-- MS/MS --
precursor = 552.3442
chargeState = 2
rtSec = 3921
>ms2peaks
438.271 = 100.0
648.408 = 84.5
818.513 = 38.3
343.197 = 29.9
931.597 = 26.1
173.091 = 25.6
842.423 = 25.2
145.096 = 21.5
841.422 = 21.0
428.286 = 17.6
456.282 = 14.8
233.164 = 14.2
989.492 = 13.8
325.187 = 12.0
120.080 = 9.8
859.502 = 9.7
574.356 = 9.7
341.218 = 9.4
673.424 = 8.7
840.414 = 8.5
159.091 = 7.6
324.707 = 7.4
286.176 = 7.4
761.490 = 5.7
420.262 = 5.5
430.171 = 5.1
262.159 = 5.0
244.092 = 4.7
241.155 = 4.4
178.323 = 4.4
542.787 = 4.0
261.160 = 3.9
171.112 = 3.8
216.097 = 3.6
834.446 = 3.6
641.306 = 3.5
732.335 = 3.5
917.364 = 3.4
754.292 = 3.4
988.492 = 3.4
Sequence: TALGIPIPPPK
Probability correct: 0.99
Share of listed intensity explained: 69%
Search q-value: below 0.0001
Precursor neutral mass: 1102.674 Da
Residues the ladder does not order: T1-A2, P6-I7, P9-K11
Annotation: 341.218 y3+, 438.271 y4+, 648.408 y6+, 324.707 y6++, 761.490 y7+, 818.513 y8+, 931.597 y9+, 173.091 b2+, 286.176 b3+, 343.197 b4+, 456.282 b5+, 420.262 y4-H2O+, 325.187 b4-H2O+, 145.096 a2+, 428.286 a5+, 171.112 int LG

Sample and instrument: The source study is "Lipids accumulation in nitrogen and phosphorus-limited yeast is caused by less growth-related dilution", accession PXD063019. The study's record names Yarrowia lipolytica and Rhodotorula toruloides. Sample details: strain: IFO0880; material: cells; method: label-free data-dependent acquisition, Orbitrap Fusion Lumos. Proteins were digested with trypsin. Fragmented using HCD.